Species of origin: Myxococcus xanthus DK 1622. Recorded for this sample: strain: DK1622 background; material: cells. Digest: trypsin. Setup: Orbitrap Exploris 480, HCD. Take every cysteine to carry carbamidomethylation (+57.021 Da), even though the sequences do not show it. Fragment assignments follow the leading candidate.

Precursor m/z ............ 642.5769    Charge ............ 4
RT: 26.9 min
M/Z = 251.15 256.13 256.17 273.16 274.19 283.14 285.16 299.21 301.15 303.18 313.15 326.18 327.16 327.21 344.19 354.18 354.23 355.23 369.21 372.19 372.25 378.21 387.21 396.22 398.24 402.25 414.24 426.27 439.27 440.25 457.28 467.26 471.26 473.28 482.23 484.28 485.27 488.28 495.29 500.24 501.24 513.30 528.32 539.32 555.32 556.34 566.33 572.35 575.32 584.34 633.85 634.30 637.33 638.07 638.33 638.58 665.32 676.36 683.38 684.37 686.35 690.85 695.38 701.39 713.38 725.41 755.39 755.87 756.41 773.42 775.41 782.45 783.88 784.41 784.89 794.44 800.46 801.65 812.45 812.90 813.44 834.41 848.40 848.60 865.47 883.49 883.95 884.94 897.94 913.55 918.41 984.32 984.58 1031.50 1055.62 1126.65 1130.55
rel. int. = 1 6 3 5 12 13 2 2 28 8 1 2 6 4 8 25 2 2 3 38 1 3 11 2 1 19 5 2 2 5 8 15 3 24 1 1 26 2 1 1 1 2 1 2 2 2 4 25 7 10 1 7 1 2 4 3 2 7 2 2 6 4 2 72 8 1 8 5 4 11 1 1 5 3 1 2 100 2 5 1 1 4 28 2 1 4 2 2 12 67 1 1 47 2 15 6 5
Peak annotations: 274.19 y_2, 372.19 y_3-NH3, 378.21 y_7-H2O 2+, 387.21 y_7 2+, 471.26 y_4-NH3, 488.28 y_4, 500.24 internal PTSVD, 575.32 y_5, 634.30 b_11 2+, 637.33 y_17 3+, 638.07 prec-H2O 4+, 638.33 prec-NH3 4+, 638.58 prec-NH3 4+ iso1, 676.36 y_6, 690.85 b_12 2+, 755.39 b_13 2+, 773.42 y_7, 783.88 b_14 2+, 848.40 b_15 2+, 897.94 b_16 2+, 918.41 b_8, 1031.50 b_19-H2O 2+, 1130.55 b_10
Top candidate: AVSRDEMELVHIEGEVPTSVDVR
ID confidence: 0.99
Close rivals: none in contention
Chemical formula: C108H179N31O39S
Mass error: +3.4 ppm
Precursor neutral mass: 2566.278 Da
Order not fixed by the main ion series: A1-E6, M7-E8, L9-V10, V20-D21, V22-R23
Probably mixed in: SAAAALVEVAVQR (2+, m/z 642.87): 301.15 b_4, 303.18 y_2, 402.25 y_3, 473.28 y_4, 485.27 b_6, 572.35 y_5, 584.34 b_7, 701.39 y_6, 713.38 b_8, 800.46 y_7, 812.45 b_9, 883.49 b_10, 913.55 y_8, 984.58 y_9, 1055.62 y_10, 1126.65 y_11